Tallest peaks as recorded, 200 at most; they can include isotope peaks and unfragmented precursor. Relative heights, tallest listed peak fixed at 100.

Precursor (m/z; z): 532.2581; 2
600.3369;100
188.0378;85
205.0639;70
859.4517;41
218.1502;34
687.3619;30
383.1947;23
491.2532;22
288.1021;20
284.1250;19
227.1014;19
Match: GM(+15.99)TASPEGVAK [good, 90%]
Elemental formula: C43H74N12O17S; Monoisotopic mass: 1062.5016 Da; Precursor error: +0.1 ppm; Bonds covered: 4 of 10; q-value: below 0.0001; Precursor neutral mass: 1062.502 Da; Residues the ladder does not order: G1-M2, T3-A4, P6-V9, A10-K11
Explained peaks: y2 (218.15), y6 (600.34), y7 (687.36), y9 (859.45), b2 (205.06), b3-H2O (288.10), internal PE (227.10), internal PEG (284.13), internal PEGV (383.19)

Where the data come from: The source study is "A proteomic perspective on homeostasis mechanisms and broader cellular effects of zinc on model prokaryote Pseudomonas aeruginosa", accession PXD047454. The sample was prepared from Pseudomonas aeruginosa PAO1. Sample conditions: material: cells; medium: M9 minimal medium; time: 16 h (mid-log phase). Digestion protease: trypsin. The instrument was Q Exactive.